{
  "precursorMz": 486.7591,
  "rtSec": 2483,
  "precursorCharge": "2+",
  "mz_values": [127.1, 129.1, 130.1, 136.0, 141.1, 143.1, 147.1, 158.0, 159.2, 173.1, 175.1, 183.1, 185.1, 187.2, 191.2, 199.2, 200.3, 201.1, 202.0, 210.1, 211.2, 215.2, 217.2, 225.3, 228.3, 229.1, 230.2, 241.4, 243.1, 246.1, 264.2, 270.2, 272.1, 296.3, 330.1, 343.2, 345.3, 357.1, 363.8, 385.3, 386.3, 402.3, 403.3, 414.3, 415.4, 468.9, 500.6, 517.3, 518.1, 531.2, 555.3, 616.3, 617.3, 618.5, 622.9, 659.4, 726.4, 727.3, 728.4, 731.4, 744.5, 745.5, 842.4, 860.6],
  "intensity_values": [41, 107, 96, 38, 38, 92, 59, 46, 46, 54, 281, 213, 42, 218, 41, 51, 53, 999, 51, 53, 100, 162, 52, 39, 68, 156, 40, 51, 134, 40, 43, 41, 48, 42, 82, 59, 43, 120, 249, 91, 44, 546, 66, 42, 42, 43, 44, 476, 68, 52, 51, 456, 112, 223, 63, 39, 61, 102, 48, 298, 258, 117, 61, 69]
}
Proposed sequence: DLQVDGGLR
Estimated probability: 99%
PTMs: none | Error: +0.0 ppm | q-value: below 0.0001 | Organism: Mycolicibacterium smegmatis | Neutral mass: 971.504 Da
Peak identities:
175.1  y1
345.3  y3
402.3  y4
517.3  y5
616.3  y6
744.5  y7
229.1  b2
357.1  b3
270.2  y2-H2O
385.3  y4-NH3
726.4  y7-H2O
727.3  y7-NH3
363.8  y7-H2O^2
211.2  b2-H2O
201.1  a2
403.3  y4 iso1
518.1  y5 iso1
617.3  y6 iso1
728.4  y7-NH3 iso1
745.5  y7 iso1

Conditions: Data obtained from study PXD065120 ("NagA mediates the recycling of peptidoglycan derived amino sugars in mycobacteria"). Species of origin: Mycolicibacterium smegmatis. The sample: material: whole cells; medium: Middlebrook 7H9; time: mid-exponential phase (OD600 0.8); genotype: wild type. For digestion, trypsin was used. The spectra were recorded on Orbitrap Fusion. Fragments were measured at unit resolution, so match them within 0.5 m/z.